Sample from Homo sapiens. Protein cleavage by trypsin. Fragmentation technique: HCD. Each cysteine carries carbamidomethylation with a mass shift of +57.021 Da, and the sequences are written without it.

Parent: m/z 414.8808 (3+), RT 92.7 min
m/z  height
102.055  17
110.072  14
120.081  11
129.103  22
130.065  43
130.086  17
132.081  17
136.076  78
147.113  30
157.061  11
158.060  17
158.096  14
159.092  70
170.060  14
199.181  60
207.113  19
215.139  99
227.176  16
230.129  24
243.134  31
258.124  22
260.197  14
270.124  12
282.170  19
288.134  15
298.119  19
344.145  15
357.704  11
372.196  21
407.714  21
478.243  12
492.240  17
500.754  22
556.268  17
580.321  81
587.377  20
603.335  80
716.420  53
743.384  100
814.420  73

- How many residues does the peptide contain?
  Peptide length = 10 residues.

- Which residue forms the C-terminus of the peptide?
  Lysine, symbol K.

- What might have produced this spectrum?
  * LEWAYGYRGK | 99%

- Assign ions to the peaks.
  743.384 is y6+ | 215.139 is a2+ | 580.321 is y5+ | 136.076 is immonium Y | 814.420 is y7+ | 159.092 is immonium W | 243.134 is b2+ | 147.113 is y1+ | 230.129 is internal WA-CO | 500.754 is y8++ | 129.103 is y1-H2O+ | 258.124 is internal WA | 372.196 is y6++ | 407.714 is y7++ | 556.268 is y9-H2O++ | 102.055 is immonium E | 130.086 is y1-NH3+ | 492.240 is y8-NH3++

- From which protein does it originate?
  Echinoderm microtubule-associated protein-like 4 (EML4, Q9HC35), residues 261 to 270.

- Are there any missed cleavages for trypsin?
  Yes: after R8 (1 in all).